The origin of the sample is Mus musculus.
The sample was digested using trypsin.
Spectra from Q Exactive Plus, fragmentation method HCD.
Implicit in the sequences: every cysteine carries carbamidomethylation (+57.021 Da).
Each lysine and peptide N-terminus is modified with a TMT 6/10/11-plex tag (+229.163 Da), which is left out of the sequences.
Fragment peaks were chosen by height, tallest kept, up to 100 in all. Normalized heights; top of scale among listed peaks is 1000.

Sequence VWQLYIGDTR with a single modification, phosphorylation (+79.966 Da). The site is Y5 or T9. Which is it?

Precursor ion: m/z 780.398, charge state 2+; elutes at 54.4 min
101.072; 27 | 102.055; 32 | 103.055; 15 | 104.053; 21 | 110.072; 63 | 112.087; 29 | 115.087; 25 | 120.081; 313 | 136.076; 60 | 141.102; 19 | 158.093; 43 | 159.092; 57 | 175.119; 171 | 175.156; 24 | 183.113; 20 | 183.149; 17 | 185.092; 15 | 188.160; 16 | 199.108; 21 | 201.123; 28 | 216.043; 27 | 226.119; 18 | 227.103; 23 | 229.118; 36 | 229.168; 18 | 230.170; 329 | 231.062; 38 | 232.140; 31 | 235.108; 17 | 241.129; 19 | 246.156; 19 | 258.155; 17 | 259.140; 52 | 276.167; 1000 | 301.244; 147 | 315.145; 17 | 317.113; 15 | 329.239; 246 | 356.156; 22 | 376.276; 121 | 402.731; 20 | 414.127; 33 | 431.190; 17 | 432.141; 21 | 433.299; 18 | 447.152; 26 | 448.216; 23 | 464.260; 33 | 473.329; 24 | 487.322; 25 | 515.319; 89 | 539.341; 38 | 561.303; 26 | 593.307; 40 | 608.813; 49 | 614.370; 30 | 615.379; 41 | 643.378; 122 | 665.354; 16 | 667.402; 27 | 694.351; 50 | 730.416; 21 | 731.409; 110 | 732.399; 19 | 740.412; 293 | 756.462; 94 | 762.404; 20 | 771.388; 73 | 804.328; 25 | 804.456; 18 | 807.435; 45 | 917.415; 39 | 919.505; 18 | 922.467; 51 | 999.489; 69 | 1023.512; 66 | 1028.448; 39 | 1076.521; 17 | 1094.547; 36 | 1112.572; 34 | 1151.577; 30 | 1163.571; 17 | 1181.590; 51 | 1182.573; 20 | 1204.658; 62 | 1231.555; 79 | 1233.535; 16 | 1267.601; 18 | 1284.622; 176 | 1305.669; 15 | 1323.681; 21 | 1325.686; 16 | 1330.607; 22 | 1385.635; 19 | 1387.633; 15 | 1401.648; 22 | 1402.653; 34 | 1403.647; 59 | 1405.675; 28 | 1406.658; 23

The modified site is Y5, giving VWQLY[Phospho]IGDTR. The site that agrees with y2 at 276.167, b5 at 999.489 and b8 at 1284.622 is Y5 and not T9.

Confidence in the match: 99%
Annotated peaks: {"175.119": "y1", "276.167": "y2", "448.216": "y4", "561.303": "y5", "804.328": "y6", "917.415": "y7", "1231.555": "y9", "329.239": "b1", "515.319": "b2", "643.378": "b3", "756.462": "b4", "999.489": "b5", "1112.572": "b6", "1284.622": "b8", "158.093": "y1-NH3", "258.155": "y2-H2O", "259.140": "y2-NH3", "431.190": "y4-NH3", "1028.448": "y8-NH3", "1151.577": "b7-H2O", "1267.601": "b8-NH3", "301.244": "a1", "487.322": "a2", "615.379": "a3", "731.409": "parent-H3PO4++", "771.388": "parent-H2O++", "315.145": "internal-WQ", "101.072": "immonium Q", "112.087": "immonium R-NH3", "136.076": "immonium Y", "159.092": "immonium W", "216.043": "immonium Y(ph)", "230.170": "whole tag"}